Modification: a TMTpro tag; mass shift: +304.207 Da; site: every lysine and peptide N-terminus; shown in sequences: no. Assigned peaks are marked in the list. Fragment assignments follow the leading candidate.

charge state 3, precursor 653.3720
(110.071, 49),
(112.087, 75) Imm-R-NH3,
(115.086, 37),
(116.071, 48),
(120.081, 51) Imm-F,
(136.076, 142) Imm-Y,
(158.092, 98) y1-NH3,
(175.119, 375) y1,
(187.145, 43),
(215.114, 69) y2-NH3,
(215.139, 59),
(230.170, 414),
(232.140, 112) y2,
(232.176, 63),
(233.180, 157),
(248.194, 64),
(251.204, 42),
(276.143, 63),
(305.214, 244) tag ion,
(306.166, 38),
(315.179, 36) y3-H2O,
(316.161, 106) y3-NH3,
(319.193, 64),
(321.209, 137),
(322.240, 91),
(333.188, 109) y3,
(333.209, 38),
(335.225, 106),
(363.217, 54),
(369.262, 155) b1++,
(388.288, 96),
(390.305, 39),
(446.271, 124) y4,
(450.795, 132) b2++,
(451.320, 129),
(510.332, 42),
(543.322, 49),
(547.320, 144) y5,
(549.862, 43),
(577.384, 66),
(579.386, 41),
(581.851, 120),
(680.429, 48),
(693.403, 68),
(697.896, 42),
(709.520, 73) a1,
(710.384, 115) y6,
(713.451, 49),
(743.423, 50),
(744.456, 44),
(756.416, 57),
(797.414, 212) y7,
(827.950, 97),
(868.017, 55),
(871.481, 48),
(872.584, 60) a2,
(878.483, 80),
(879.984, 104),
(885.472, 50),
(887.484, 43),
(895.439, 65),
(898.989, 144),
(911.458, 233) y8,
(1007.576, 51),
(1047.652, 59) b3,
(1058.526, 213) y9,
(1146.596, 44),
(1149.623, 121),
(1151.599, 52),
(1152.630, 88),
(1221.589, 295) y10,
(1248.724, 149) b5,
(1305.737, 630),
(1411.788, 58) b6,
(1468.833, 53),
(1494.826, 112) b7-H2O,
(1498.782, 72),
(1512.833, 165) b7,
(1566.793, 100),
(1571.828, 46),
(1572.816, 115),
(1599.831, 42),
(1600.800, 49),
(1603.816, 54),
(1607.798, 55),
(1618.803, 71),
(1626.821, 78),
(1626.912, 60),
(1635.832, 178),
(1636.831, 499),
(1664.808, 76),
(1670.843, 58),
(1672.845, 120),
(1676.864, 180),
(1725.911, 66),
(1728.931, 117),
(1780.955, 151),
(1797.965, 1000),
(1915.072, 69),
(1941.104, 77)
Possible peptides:
* KYFNSYTLTGR - 99%
Mods: only the fixed ones
Chemical formula: C78[13C]14H142N18[15N]4O24
Precursor mass error: +1.2 ppm
Explained intensity: 33%
Bond coverage: 10 of 10
Source protein: ATP synthase F(0) complex subunit k, mitochondrial (Atp5mk, Q78IK2)
Organism: Mus musculus
Order taken from the database: none

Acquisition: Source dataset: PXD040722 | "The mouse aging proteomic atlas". Sample: Mus musculus. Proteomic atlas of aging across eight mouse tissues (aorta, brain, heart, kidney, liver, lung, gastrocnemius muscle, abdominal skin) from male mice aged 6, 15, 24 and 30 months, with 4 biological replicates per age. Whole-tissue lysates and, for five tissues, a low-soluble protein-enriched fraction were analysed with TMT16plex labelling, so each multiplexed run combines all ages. Recorded for this sample: strain: C57BL/6J; genotype: wild type; mixed in run: ages 6, 15, 24 and 30 months. The proteins had been digested by trypsin. Acquisition instrument: Orbitrap Fusion Lumos.